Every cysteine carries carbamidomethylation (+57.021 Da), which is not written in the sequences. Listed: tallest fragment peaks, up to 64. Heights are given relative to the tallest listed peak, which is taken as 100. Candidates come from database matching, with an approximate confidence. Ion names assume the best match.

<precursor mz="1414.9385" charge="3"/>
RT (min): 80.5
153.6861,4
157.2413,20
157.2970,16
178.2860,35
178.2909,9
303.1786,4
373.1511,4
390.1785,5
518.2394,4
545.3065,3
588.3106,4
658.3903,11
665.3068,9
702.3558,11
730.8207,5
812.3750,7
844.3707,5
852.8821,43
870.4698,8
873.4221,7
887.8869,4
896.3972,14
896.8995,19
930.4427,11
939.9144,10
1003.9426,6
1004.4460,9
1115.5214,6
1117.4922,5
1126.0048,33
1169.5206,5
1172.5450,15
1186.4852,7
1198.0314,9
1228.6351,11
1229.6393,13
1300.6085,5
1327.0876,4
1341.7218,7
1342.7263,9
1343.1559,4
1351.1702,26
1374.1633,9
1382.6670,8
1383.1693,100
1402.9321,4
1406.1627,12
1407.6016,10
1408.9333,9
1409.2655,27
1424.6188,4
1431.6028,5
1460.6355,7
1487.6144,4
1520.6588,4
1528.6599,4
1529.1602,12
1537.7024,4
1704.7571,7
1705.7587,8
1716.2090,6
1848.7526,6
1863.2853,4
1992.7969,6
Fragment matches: y5 588.3106; y7 +GG 702.3558; y9 +GN 873.4221; y10 +G 930.4427; y12 +GQ 1115.5214; y13 +G 1172.5450; y14 +Q 1300.6085; y15 +C 1460.6355; y15 2+ 730.8207; y17 +PF 1704.7571; y17 2+ 852.8821; y18 2+ +S 896.3972; y19 2+ +S 939.9144; y20 2+ +Q 1003.9426; y22 2+ +PF 1126.0048; y23 2+ +S 1169.5206; y24 2+ +G 1198.0314; y29 2+ 1528.6599; b3 +NFQ 390.1785; b4 +Q 518.2394; b5 +F 665.3068; b6 +F 812.3750; b10 1186.4852; y17-NH3 2+ 844.3707; y18-NH3 2+ 887.8869; y22-NH3 2+ 1117.4922; b3-NH3 373.1511; p-NH3 3+ 1408.9333; y18 2+ iso1 896.8995; y20 2+ iso1 1004.4460; p-NH3 3+ iso1 1409.2655; y29 2+ iso1 1529.1602; y17 iso1 1705.7587
First choice: NFQQFFGDDSPFCQEGSPFQSSPFCQGGQGGNGGGQQQK as its M+1 isotope
Probability correct: 0.80
Other contenders: NFQQFFGDDSPFCQ(deam)EGSPFQSSPFCQGGQGGNGGGQQQK (0.10)
Deamidation and a 13C precursor both add about 1 Da.
From protein: Periplasmic serine endoprotease DegP (degP, P0C0V1)
Protein's organism: Escherichia coli
Observed mass: 4241.794 Da (M+1 peak)

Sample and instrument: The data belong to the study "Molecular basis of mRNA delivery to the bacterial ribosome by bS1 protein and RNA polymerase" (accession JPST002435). The analysed material came from Escherichia coli. Conditions of this sample: fraction: peptide SEC fraction 7. Enzyme: trypsin. Run on Orbitrap Fusion Lumos, fragmented with HCD.